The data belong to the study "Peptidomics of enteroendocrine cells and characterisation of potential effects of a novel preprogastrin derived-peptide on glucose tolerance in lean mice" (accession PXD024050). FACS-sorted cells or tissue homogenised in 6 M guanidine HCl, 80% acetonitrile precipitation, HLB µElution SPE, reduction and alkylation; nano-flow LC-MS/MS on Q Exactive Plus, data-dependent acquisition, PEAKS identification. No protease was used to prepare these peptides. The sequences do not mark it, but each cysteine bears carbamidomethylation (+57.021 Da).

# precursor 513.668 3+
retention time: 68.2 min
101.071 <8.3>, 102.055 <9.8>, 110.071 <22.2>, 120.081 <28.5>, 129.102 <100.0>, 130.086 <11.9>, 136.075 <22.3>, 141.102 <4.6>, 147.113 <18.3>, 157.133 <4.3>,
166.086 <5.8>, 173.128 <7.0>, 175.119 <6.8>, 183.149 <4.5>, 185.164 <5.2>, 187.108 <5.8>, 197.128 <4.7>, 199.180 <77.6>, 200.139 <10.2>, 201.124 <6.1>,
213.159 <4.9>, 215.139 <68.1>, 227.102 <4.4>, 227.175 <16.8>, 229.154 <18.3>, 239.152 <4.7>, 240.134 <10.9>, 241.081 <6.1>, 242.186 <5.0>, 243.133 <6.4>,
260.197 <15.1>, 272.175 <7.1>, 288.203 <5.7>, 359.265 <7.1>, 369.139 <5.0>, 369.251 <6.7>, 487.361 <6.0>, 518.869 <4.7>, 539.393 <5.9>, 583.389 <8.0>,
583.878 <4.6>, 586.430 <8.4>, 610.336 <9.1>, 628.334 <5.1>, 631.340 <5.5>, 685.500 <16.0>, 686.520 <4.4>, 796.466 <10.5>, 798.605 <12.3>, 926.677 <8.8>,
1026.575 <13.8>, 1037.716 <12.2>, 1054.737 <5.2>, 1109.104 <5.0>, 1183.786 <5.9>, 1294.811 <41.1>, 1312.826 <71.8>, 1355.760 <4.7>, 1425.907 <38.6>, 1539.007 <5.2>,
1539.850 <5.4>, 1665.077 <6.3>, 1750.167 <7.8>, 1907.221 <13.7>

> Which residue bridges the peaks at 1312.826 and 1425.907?
Difference 113.081, in line with leucine or isoleucine (L/I) (residue mass 113.084).

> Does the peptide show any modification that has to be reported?
No, nothing to report.

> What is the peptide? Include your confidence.
LIEEQKIVVKVLK (very high)

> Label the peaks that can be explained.
immonium Q (101.071), immonium E (102.055), y1-18 (129.102), y1-17 (130.086), y1 (147.113), internal-IV-28 (185.164), a2 (199.180), internal-IV (213.159), internal-IE-28 (215.139), b2 (227.175), y2-18 (242.186), internal-IE (243.133), y2 (260.197), y3 (359.265), y4 (487.361), y10-18^2+ (583.389), y10-17^2+ (583.878), y5 (586.430), y6 (685.500), y8 (926.677), y9-17 (1037.716), y9 (1054.737), y10 (1183.786), y11-18 (1294.811), y11 (1312.826), y12 (1425.907)

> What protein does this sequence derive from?
Large ribosomal subunit protein eL34 (Rpl34, Q9D1R9), residues 96 to 108.

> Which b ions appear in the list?
b2.